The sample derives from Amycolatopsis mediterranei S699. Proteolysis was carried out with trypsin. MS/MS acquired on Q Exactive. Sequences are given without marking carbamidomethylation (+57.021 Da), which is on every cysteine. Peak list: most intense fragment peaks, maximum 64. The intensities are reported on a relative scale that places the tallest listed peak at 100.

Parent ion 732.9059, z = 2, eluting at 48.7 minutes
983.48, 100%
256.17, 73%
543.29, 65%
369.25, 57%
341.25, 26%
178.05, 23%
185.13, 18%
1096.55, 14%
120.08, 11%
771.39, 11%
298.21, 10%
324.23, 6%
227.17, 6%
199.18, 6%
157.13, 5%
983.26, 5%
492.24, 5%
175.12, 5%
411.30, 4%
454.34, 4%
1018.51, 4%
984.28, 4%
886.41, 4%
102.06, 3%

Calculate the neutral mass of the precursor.
It is 1463.797 Da, since (m/z − 1.00728) × 2 gives that value.

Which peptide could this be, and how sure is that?
1) IAALLPDIDPEAAR (0.99)

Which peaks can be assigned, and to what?
y9	983.48
b3	256.17
y5	543.29
b4	369.25
a4	341.25
b2	185.13
y10	1096.55
y7	771.39
internal ALL	298.21
internal LLP	324.23
internal LL	227.17
internal LL-CO	199.18
a2	157.13
y9 2+	492.24
y1	175.12
y8	886.41
E immonium	102.06

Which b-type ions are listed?
b2, b3 and b4.

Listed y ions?
y1, y5, y7, y8, y9 and y10.

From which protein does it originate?
Maltooligosyl trehalose synthase (RAM_13175, A0A9R0NV42), residues 336 to 349.

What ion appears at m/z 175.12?
mz=175.12; ion=y1; description=the last residue (R), charge 1+